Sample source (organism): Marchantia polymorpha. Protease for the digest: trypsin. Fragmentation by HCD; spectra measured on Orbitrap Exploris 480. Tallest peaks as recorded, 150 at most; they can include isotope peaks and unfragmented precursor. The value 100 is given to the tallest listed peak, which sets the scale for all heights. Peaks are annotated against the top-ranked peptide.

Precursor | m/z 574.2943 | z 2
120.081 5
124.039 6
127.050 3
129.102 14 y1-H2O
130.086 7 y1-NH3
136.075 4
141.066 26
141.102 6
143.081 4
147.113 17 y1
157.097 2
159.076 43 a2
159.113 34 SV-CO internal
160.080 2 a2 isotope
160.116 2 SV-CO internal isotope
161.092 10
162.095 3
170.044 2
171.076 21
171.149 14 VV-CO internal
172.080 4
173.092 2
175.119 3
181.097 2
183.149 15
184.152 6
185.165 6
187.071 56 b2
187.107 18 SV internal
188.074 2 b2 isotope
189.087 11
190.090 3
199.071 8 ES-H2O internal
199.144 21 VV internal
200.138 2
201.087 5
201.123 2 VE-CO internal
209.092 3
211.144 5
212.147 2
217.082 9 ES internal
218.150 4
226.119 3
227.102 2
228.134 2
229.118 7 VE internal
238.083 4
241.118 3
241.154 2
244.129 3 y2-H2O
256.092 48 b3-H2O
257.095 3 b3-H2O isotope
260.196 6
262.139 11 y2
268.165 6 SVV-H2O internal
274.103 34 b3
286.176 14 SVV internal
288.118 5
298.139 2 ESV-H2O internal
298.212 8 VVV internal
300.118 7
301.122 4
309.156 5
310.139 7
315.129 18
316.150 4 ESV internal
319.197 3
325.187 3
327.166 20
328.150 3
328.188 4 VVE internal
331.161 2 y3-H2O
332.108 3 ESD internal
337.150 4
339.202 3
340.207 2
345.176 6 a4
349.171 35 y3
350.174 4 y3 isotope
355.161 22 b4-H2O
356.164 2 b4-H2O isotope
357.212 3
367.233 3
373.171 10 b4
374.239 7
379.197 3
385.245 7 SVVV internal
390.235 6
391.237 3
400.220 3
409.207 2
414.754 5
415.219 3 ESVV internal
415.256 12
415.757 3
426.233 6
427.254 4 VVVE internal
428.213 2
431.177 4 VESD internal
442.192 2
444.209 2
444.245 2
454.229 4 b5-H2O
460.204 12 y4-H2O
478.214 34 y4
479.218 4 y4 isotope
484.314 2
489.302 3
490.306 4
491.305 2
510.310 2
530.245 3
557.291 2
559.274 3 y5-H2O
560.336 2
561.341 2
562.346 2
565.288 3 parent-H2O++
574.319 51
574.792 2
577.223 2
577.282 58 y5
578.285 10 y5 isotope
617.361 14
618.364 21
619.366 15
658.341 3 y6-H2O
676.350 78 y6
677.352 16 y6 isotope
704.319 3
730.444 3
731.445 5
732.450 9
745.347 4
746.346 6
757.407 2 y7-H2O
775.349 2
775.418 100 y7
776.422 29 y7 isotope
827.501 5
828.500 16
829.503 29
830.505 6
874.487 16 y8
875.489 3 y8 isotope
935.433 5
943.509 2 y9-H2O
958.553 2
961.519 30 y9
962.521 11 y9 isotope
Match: GESVVVVESDK (0.99)
PTMs: none | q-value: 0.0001 | Measured neutral mass: 1146.574 Da
Apparently also in the isolation window: TSEPIGAVATAK (2+, m/z 572.81): b2 at 189.087, y2 at 218.150, y3 at 319.197, y4 at 390.235, y5 at 489.302, y6 at 560.336, y7 at 617.361, y8 at 730.444, y9 at 827.501